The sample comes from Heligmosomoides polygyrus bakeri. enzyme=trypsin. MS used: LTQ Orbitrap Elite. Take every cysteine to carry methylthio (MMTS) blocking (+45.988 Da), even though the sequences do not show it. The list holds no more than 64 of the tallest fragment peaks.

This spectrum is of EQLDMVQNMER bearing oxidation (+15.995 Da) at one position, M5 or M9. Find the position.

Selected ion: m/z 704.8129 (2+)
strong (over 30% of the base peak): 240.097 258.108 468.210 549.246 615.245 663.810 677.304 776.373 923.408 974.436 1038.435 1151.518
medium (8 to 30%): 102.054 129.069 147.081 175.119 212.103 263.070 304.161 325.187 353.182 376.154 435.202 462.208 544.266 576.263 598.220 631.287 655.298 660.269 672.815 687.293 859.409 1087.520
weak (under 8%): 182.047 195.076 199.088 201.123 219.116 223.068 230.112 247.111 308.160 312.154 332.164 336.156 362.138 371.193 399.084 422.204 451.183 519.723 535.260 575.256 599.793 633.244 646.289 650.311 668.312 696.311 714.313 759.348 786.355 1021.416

With the modification at M5, the peptide reads EQLDM(+15.99)VQNMER. The modification must be on M5, not on M9, to fit y4 at 549.246, y5 at 677.304 and y6 at 776.373.

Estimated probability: 99%
Labelled peaks: 102.054 [a1] | 175.119 [y1] | 219.116 [internal M(+15.99)V-CO] | 230.112 [a2] | 240.097 [b2-H2O] | 247.111 [internal M(+15.99)V] | 258.108 [b2] | 263.070 [internal DM(+15.99)] | 304.161 [y2] | 353.182 [b3-H2O] | 362.138 [internal DM(+15.99)V] | 371.193 [b3] | 376.154 [internal LDM(+15.99)] | 435.202 [y3] | 462.208 [y7²⁺] | 468.210 [b4-H2O] | 519.723 [y8²⁺] | 544.266 [y9-CH4SO²⁺] | 549.246 [y4] | 576.263 [y9²⁺] | 615.245 [b5-H2O] | 631.287 [y10-H2O²⁺] | 672.815 [parent-CH4SO²⁺] | 677.304 [y5] | 714.313 [b6-H2O] | 759.348 [y6-NH3] | 776.373 [y6] | 859.409 [y7-CH4SO] | 923.408 [y7] | 974.436 [y8-CH4SO] | 1021.416 [y8-NH3] | 1038.435 [y8] | 1087.520 [y9-CH4SO] | 1151.518 [y9]